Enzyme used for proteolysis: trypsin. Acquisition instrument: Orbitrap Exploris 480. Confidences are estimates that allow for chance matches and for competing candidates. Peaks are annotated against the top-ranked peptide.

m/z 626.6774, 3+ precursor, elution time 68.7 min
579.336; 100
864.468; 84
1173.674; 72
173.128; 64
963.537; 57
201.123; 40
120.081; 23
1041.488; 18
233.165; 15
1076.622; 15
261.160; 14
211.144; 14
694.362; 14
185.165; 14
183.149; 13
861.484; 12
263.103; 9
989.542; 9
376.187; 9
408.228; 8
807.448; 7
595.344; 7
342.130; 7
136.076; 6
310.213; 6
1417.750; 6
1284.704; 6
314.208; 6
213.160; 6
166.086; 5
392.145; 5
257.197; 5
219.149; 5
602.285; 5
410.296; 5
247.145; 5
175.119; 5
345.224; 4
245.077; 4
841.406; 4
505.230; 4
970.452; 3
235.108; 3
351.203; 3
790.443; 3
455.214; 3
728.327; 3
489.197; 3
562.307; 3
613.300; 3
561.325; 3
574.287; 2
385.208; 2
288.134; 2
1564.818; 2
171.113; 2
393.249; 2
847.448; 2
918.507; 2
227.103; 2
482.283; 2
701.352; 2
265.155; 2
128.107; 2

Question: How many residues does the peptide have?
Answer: 17 residues long.

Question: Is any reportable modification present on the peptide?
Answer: The answer is no.

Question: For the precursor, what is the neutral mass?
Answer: Subtract 1.00728 from the m/z and multiply the result by 3: 1877.010 Da.

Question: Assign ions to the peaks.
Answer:
175.119,y_1 +R
345.224,y_3 +GI
482.283,y_4 +H
579.336,y_5 +P
694.362,y_6 +D
807.448,y_7 +L
864.468,y_8 +G
963.537,y_9 +V
1076.622,y_10 +L
1173.674,y_11 +P
1417.750,y_13 +DE
1564.818,y_14 +F
201.123,b_2 +TV
314.208,b_3 +I
562.307,y_5-NH3
847.448,y_8-NH3
1284.704,y_12-H2O
173.128,a_2
171.113,int GL
183.149,int PL-CO
185.165,int VI-CO
211.144,int PL
213.160,int VI
227.103,int EP
233.165,int IF-CO
235.108,int FD-CO
245.077,int DE
261.160,int IF
263.103,int FD
310.213,int PLV
342.130,int DEP
376.187,int IFD
385.208,int VGLD
392.145,int FDE
455.214,int DEPL
489.197,int FDEP
505.230,int IFDE
595.344,int PLVGLD
120.081,immonium F

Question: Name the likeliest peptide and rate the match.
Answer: TVIFDEPLVGLDPHGIR - secure, 99%

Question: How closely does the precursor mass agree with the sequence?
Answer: Error +3.0 ppm vs. calculated m/z 626.6755.

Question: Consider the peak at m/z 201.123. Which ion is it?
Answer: The signal at m/z 201.123 corresponds to b_2, namely the first 2 residues (TV), charge 1+.

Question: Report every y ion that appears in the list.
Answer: y1, y3, y4, y5, y6, y7, y8, y9, y10, y11, y13 and y14.

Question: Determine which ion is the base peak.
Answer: At m/z 579.336 the ion is y_5, which denotes the last 5 residues (PHGIR), charge 1+.